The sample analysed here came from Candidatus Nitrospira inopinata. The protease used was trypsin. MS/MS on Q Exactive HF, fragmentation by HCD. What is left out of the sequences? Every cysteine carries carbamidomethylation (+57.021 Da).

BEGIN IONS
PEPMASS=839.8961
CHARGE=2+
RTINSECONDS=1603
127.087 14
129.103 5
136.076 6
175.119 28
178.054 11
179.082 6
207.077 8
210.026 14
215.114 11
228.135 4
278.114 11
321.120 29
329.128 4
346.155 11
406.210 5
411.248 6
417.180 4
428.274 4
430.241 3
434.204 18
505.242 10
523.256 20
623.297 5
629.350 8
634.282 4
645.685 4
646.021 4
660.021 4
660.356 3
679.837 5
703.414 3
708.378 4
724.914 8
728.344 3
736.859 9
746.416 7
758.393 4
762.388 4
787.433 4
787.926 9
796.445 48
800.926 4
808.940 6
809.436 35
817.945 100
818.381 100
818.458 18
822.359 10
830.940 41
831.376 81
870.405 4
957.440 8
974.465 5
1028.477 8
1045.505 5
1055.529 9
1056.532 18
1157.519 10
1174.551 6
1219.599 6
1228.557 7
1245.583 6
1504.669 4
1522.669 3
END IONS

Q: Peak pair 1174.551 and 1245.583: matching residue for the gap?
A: The peaks are 71.032 apart, matching alanine (A) with residue mass 71.037.

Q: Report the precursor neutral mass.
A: The neutral mass is 1677.778 Da, from (m/z − 1.00728) × 2.

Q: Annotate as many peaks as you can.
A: imm Y = 136.076 | y(1) = 175.119 | a(1) = 179.082 | b(1) = 207.077 | b(2) = 321.120 | a(3) = 406.210 | y(3)-NH3 = 411.248 | b(3)-NH3 = 417.180 | y(3) = 428.274 | b(3) = 434.204 | b(4) = 505.242 | y(9)²⁺ = 523.256 | y(11)²⁺ = 623.297 | y(5) = 629.350 | b(5) = 634.282 | y(12)²⁺ = 679.837 | y(13)-NH3²⁺ = 728.344 | y(13)²⁺ = 736.859 | y(6) = 758.393 | prec-NH3²⁺ = 831.376 | y(7)-NH3 = 870.405 | y(8)-NH3 = 957.440 | y(8) = 974.465 | y(9)-NH3 = 1028.477 | y(9) = 1045.505 | y(10)-NH3 = 1157.519 | y(10) = 1174.551 | y(11)-NH3 = 1228.557 | y(11) = 1245.583 | b(13) = 1504.669

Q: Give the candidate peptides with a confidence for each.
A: (+43.01)-YNLAEASEESNPRR 0.85